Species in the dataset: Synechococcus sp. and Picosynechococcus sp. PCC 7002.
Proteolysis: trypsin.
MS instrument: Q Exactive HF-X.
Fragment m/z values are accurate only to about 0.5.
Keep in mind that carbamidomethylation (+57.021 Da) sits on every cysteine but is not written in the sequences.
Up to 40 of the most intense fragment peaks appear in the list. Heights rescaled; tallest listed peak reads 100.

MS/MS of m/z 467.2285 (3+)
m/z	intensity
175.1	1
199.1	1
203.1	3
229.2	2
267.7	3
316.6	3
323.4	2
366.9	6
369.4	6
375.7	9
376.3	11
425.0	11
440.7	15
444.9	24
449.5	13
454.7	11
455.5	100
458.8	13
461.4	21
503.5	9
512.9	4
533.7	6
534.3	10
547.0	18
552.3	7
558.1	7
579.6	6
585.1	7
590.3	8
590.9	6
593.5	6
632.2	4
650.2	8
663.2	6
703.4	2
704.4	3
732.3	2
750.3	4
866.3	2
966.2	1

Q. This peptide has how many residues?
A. Residues: 13.

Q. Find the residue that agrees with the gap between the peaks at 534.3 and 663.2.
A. Subtraction gives 128.9, which matches the residue mass of glutamate (E) (129.0).

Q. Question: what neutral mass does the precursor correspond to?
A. Take the m/z, subtract 1.00728, multiply what remains by 3, and you get 1398.664 Da.

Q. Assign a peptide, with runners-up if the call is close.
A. TTNVSFSESATQK (99%)

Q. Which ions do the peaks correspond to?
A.
| m/z | ion |
|---|---|
| 376.3 | y3 |
| 534.3 | y5 |
| 267.7 | y5++ |
| 663.2 | y6 |
| 750.3 | y7 |
| 375.7 | y7++ |
| 449.5 | y8++ |
| 203.1 | b2 |
| 369.4 | b7++ |
| 512.9 | b10++ |
| 732.3 | y7-H2O |
| 366.9 | y7-H2O++ |
| 590.3 | y11-H2O++ |
| 316.6 | b6-H2O++ |
| 425.0 | b8-H2O++ |
| 440.7 | y8-H2O++ or y8-NH3++ |
| 461.4 | p-H2O+++ |

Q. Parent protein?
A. Phycobiliprotein ApcE (apcE, O68973, Picosynechococcus sp.), residues 520 to 532.

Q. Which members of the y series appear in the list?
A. y3, y5, y6, y7 and y8.

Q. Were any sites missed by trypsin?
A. None.

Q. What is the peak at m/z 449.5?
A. The identity of the m/z 449.5 peak is y8++: the last 8 residues (FSESATQK), charge 2+.